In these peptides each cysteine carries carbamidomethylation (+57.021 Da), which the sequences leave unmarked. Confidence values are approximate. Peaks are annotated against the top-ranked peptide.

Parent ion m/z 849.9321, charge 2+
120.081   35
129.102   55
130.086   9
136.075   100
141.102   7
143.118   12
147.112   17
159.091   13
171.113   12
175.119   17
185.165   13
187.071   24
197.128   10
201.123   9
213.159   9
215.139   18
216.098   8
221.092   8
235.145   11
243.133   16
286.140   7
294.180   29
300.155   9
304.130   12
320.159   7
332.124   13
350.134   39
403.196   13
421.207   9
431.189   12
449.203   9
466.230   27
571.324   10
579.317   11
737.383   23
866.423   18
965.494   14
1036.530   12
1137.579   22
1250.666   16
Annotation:
immonium F 120.081
y1-H2O 129.102
y1-NH3 130.086
immonium Y 136.075
internal AV-CO 143.118
y1 147.112
internal AV 171.113
internal VL-CO 185.165
b2 187.071
internal LT-H2O 197.128
internal VL 213.159
internal LT 215.139
internal GY 221.092
internal VEG 286.140
y2 294.180
internal AVE 300.155
internal GYV 320.159
b3-H2O 332.124
b3 350.134
a4 421.207
b4-H2O 431.189
b4 449.203
y4 466.230
y5 579.317
y7 737.383
y8 866.423
y9 965.494
y10 1036.530
y11 1137.579
y12 1250.666
Shortlist:
1. EGYVLTAVEGTIGDFK (0.99)
Modified residues: none | Molecular formula: C77H119N17O26 | Calculated mass: 1697.8512 Da | Explained intensity: 84% | Bond coverage: 12 of 15 | Neutral mass: 1697.850 Da | Order not shown by the fragments: E1-G2, G10-T11, G13-D14

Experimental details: Source species: Homo sapiens. Experimental condition: strain: UM-UC-3; material: cultured cells; genotype: HDAC5 overexpression (lentiviral); health: urothelial carcinoma; medium: DMEM GlutaMAX with 10% fetal calf serum. Protease used: trypsin. Fragment spectra were generated by HCD and measured on Q Exactive.